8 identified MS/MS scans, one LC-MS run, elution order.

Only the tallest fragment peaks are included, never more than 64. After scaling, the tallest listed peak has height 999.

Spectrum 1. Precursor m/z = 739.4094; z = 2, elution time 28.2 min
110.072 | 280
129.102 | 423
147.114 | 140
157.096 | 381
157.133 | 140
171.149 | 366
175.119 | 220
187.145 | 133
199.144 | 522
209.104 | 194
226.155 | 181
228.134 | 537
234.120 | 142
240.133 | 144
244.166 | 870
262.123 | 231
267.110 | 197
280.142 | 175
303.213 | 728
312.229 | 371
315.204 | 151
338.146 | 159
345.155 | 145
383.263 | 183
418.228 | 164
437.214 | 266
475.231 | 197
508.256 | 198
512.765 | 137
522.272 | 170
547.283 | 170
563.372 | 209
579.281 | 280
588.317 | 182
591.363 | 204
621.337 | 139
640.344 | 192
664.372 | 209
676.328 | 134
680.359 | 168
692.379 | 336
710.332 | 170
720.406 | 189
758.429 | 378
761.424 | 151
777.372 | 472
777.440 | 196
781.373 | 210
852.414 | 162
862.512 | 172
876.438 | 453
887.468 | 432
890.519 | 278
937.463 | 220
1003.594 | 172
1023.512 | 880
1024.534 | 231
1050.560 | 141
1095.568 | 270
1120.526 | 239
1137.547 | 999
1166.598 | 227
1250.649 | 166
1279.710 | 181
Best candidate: VVLAAHEGLLC(cam)APK
Estimated probability: 99%
Chemical formula: C66H112N18O18S
Theoretical neutral mass: 1476.8123 Da
From protein: Peptidase M60 domain-containing protein (LOC100358347, G1SGS0)
Precursor neutral mass: 1476.804 Da
Stretches of unproven order: none
Identified fragments: 110.072 = imm H; 129.102 = y(1)-H2O; 147.114 = y(1); 171.149 = a(2); 199.144 = b(2); 226.155 = y(2)-H2O; 244.166 = y(2); 280.142 = internal AAH; 312.229 = b(3); 315.204 = y(3); 338.146 = internal AHE; 383.263 = b(4); 437.214 = internal HEGL; 475.231 = y(4); 512.765 = y(9)(2+); 563.372 = a(6); 588.317 = y(5); 591.363 = b(6); 640.344 = y(12)(2+); 720.406 = b(7); 758.429 = y(7); 777.440 = b(8); 862.512 = a(9); 887.468 = y(8); 890.519 = b(9); 1003.594 = b(10); 1024.534 = y(9); 1095.568 = y(10); 1166.598 = y(11)

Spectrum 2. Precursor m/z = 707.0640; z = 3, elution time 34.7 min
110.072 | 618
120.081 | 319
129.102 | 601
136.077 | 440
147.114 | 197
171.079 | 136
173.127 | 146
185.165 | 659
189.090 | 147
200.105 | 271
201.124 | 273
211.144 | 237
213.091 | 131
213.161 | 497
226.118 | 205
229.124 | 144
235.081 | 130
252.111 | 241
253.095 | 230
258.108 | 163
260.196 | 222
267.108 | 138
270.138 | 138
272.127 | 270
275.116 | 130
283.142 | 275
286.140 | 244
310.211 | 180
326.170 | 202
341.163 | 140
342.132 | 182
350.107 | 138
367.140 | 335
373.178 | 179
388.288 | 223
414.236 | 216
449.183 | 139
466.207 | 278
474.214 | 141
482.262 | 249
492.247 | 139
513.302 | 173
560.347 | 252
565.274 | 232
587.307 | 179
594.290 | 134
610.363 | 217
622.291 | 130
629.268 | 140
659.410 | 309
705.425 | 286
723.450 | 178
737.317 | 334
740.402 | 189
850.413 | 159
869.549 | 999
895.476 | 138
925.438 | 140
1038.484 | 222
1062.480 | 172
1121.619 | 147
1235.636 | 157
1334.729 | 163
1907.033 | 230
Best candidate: LVTSIGDVVNHDPIVGDKLK
Estimated probability: 90%
Chemical formula: C94H159N25O30
Theoretical neutral mass: 2118.1685 Da
From protein: Alpha-1,4 glucan phosphorylase (PYGB, G1SIB9)
Precursor neutral mass: 2118.170 Da
Stretches of unproven order: L1-V2, T3-V8, V9-N10, H11-D12, P13-I14, G16-D17
Identified fragments: 110.072 = imm H; 129.102 = y(1)-H2O; 147.114 = y(1); 185.165 = a(2); 213.161 = b(2); 260.196 = y(2); 272.127 = internal GDV; 286.140 = internal IGD; 310.211 = internal PIV; 326.170 = internal DPI; 388.288 = y(3); 414.236 = internal GDKL; 466.207 = internal VNHD; 482.262 = internal PIVGD; 560.347 = y(5); 659.410 = y(6); 869.549 = y(8); 1121.619 = y(10); 1334.729 = y(12); 1907.033 = y(18)

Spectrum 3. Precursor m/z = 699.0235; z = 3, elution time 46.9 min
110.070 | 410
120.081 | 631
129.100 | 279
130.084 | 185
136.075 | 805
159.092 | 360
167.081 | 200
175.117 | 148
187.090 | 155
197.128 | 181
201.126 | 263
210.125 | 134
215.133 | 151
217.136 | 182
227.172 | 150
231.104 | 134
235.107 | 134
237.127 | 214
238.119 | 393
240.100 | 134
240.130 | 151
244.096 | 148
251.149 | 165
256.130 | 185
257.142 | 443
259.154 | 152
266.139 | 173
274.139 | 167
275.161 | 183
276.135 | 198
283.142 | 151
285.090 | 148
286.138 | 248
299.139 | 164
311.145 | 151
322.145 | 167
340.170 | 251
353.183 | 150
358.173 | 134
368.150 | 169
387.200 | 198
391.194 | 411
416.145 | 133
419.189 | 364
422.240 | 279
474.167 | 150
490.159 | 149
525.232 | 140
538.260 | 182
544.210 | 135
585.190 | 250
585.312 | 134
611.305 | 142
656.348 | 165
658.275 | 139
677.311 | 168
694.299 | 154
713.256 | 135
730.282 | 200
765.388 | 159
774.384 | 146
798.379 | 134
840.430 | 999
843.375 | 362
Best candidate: WDGDQQLLVTVPSAYFQK
Estimated probability: 90%
Chemical formula: C97H143N23O29
Theoretical neutral mass: 2094.0422 Da
From protein: Zonadhesin (ZAN, P57999)
Precursor neutral mass: 2094.049 Da
Stretches of unproven order: W1-D4, L8-V11, P12-S13, F16-K18
Identified fragments: 120.081 = imm F; 130.084 = y(1)-NH3; 136.075 = imm Y; 159.092 = imm W; 238.119 = internal PSA-H2O; 256.130 = internal PSA; 322.145 = internal SAY; 416.145 = internal DGDQ; 422.240 = y(3); 474.167 = b(4); 585.190 = b(5)-NH3; 585.312 = y(4); 656.348 = y(5); 713.256 = b(6)-NH3; 730.282 = b(6); 840.430 = y(7); 843.375 = b(7)

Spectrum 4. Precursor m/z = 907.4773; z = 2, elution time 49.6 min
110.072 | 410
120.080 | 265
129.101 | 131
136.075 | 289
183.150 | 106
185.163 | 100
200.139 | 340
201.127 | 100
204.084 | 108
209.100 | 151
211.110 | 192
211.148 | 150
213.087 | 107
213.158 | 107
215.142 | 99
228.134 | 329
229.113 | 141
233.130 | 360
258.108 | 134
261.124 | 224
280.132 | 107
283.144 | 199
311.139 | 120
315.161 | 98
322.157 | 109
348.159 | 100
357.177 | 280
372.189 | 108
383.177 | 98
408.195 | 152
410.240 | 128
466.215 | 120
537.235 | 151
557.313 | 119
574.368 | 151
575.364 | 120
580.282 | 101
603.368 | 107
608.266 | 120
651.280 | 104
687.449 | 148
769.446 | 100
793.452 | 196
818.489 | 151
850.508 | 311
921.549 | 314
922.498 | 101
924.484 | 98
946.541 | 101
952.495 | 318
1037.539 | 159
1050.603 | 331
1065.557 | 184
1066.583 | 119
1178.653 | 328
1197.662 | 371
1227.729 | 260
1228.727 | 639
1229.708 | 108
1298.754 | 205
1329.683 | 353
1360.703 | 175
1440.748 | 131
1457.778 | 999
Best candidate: NLEPYFEAYLSALRK
Estimated probability: 99%
Chemical formula: C85H128N20O24
Theoretical neutral mass: 1812.9410 Da
From protein: Keratin 5 (KRT5, G1SPP3)
Precursor neutral mass: 1812.940 Da
Stretches of unproven order: N1-L2, P4-Y5, S11-K15
Identified fragments: 120.080 = imm F; 129.101 = y(1)-H2O; 136.075 = imm Y; 200.139 = a(2); 211.110 = b(2)-NH3; 228.134 = b(2); 357.177 = b(3); 537.235 = internal EPYF; 574.368 = y(5); 608.266 = internal PYFEA; 687.449 = y(6); 850.508 = y(7); 921.549 = y(8); 1050.603 = y(9); 1197.662 = y(10); 1440.748 = y(12)-NH3; 1457.778 = y(12)

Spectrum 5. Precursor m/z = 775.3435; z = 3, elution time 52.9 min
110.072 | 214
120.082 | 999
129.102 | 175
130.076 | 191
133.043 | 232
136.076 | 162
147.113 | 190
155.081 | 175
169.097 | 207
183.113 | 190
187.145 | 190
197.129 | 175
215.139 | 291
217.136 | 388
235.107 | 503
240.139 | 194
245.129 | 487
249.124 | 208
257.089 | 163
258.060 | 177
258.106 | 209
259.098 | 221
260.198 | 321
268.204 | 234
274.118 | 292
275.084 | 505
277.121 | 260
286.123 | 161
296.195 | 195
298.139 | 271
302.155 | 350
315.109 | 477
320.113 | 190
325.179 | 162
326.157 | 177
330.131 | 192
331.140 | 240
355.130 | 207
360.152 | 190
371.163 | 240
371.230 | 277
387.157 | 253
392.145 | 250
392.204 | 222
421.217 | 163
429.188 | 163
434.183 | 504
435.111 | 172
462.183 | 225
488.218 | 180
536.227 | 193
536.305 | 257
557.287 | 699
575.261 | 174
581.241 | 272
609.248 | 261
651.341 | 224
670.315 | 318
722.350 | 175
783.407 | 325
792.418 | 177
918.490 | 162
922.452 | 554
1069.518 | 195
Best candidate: IC(cam)GPFFVC(cam)NC(cam)FGDVDFEIK
Estimated probability: 99%
Chemical formula: C105H150N24O30S3
Theoretical neutral mass: 2323.0112 Da
From protein: Phospholipid scramblase (PLSCR1, G1TPG1)
Precursor neutral mass: 2323.009 Da
Stretches of unproven order: I1-C2, P4-F5, F6-C10, G12-V14, F16-E17
Identified fragments: 120.082 = imm F; 129.102 = y(1)-H2O; 133.043 = imm C(cam); 147.113 = y(1); 260.198 = y(2); 274.118 = b(2); 315.109 = internal C(cam)GP; 330.131 = internal DVD; 331.140 = b(3); 371.230 = y(3)-H2O; 392.145 = internal DFE; 435.111 = internal C(cam)NC(cam); 462.183 = internal C(cam)GPF; 536.305 = y(4); 575.261 = b(5); 651.341 = y(5); 922.452 = y(8); 1069.518 = y(9)

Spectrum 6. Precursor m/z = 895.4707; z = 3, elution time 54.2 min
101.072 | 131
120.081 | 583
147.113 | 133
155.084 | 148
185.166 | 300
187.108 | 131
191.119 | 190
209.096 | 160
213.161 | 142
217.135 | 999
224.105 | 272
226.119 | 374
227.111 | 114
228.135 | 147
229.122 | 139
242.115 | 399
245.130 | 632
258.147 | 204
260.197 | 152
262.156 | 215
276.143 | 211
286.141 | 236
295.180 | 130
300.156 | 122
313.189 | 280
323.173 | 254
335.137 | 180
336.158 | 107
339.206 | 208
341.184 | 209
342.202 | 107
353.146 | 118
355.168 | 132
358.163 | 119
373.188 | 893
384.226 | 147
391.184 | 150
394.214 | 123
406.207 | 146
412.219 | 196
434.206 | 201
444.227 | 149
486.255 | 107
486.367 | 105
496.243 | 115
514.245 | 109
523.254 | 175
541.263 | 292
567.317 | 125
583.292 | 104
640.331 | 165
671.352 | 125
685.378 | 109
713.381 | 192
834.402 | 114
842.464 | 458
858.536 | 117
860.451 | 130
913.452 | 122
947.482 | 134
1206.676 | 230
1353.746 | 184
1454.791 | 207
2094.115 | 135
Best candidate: AFPFQPGSVAEVTFSFNKEDLLIK
Estimated probability: 90%
Chemical formula: C127H190N28O36
Theoretical neutral mass: 2683.3898 Da
From protein: Galectin (LGALS1, G1TPZ1)
Precursor neutral mass: 2683.390 Da
Stretches of unproven order: A1-Q5, P6-V12, S15-N17, K18-D20
Identified fragments: 101.072 = imm Q; 120.081 = imm F; 147.113 = y(1); 191.119 = a(2); 260.197 = y(2); 486.367 = y(4); 858.536 = y(7); 913.452 = b(9)-H2O; 1206.676 = y(10); 1353.746 = y(11); 1454.791 = y(12); 2094.115 = y(19)

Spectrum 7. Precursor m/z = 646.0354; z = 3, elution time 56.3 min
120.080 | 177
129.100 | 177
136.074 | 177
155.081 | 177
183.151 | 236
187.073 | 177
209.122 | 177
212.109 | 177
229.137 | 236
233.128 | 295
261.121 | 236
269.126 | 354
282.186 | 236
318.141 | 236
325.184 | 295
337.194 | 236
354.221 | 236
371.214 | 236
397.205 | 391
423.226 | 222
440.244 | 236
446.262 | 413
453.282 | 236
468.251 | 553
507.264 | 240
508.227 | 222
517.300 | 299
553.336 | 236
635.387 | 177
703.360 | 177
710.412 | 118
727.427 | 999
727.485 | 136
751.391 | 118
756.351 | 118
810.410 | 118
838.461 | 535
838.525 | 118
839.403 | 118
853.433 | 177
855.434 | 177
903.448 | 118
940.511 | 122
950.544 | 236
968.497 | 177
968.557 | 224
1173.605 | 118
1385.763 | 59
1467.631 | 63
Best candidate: GPNIVGPYGLLQPIADAIK
Estimated probability: 90%
Chemical formula: C90H146N22O25
Theoretical neutral mass: 1935.0829 Da
Precursor neutral mass: 1935.084 Da
Stretches of unproven order: G1-P2, I4-G9, L10-Q12, P13-I14, D16-K19
Identified fragments: 136.074 = imm Y; 155.081 = b(2); 269.126 = b(3); 397.205 = internal PIAD; 446.262 = y(4); 517.300 = y(5); 710.412 = y(7)-NH3; 727.427 = y(7); 838.461 = y(8)-NH3; 855.434 = b(9)

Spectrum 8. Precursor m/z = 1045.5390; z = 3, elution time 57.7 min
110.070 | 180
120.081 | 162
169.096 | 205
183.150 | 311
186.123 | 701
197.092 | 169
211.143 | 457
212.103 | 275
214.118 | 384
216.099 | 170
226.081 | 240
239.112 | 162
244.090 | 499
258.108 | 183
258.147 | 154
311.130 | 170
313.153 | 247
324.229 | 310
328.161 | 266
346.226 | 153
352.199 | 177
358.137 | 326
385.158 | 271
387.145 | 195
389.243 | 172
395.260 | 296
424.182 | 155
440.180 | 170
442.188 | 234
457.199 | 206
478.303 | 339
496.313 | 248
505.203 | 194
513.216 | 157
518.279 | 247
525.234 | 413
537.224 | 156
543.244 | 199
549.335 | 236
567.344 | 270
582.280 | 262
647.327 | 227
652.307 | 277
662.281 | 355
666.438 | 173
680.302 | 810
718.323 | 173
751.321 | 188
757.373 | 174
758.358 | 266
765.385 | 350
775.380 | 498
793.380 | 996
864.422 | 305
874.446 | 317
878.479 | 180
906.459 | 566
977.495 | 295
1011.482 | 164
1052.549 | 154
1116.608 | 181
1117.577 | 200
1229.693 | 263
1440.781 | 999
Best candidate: NVNENFAPNTETHLIPILATAVQEELEK
Estimated probability: 90%
Chemical formula: C138H220N36O47
Theoretical neutral mass: 3133.5932 Da
From protein: Aspartyl aminopeptidase (DNPEP, G1T3E6)
Precursor neutral mass: 3133.595 Da
Stretches of unproven order: N1-V2, N5-F6, A7-I15, P16-L18, A19-A21, L26-K28
Identified fragments: 110.070 = imm H; 120.081 = imm F; 186.123 = a(2); 197.092 = b(2)-NH3; 214.118 = b(2); 258.147 = y(2)-H2O; 311.130 = b(3)-NH3; 324.229 = internal LIP; 328.161 = b(3); 352.199 = internal THL; 358.137 = internal NEN; 389.243 = y(3); 395.260 = internal PILA; 440.180 = b(4)-NH3; 442.188 = internal PNTE; 457.199 = b(4); 496.313 = internal PILAT; 505.203 = internal NENF; 518.279 = y(4); 567.344 = internal PILATA; 647.327 = y(5); 680.302 = internal PNTETH; 718.323 = b(6); 757.373 = y(6)-H2O; 758.358 = y(6)-NH3; 775.380 = y(6); 874.446 = y(7); 1116.608 = y(20)-NH3(2+); 1117.577 = y(10); 1440.781 = y(13)

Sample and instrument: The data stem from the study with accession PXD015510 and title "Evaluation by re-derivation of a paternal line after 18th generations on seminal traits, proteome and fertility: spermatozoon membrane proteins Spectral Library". This one is from Oryctolagus cuniculus cuniculus. The digestion used trypsin. Recorded on TripleTOF 5600.